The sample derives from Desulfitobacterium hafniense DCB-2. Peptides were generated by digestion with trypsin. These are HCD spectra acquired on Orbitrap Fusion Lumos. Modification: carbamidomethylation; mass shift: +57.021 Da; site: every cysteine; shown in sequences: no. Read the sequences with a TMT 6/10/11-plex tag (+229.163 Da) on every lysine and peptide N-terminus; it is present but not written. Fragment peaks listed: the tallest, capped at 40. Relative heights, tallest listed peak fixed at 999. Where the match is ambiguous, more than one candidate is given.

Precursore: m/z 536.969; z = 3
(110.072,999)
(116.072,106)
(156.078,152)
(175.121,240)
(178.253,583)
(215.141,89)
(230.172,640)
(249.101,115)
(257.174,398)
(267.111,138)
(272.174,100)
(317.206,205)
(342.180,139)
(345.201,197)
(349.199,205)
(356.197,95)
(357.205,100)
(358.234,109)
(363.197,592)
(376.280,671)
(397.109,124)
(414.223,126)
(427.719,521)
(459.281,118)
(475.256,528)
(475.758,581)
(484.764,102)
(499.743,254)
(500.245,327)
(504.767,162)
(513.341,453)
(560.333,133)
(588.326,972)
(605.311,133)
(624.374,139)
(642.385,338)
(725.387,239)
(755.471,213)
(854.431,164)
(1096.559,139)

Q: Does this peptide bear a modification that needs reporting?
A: No, nothing to report.

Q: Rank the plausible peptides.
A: QTEHELEHK
Match confidence: high

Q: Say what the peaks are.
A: 110.072: imm. H, 230.172: cleaved tag, 249.101: int EH-18, 257.174: y2(2+), 267.111: int EH, 358.234: b1, 363.197: b4(2+), 376.280: y1, 427.719: b5(2+), 459.281: b2, 475.256: b6-18(2+), 475.758: b6-18(2+) 13C, 513.341: y2, 560.333: a3, 588.326: b3, 624.374: y3-18, 642.385: y3, 725.387: b4, 755.471: y4, 854.431: b5, 1096.559: b7

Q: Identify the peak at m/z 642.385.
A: The peak at m/z 642.385 is the ion y3, which here means the last 3 residues (EHK), charge 1+.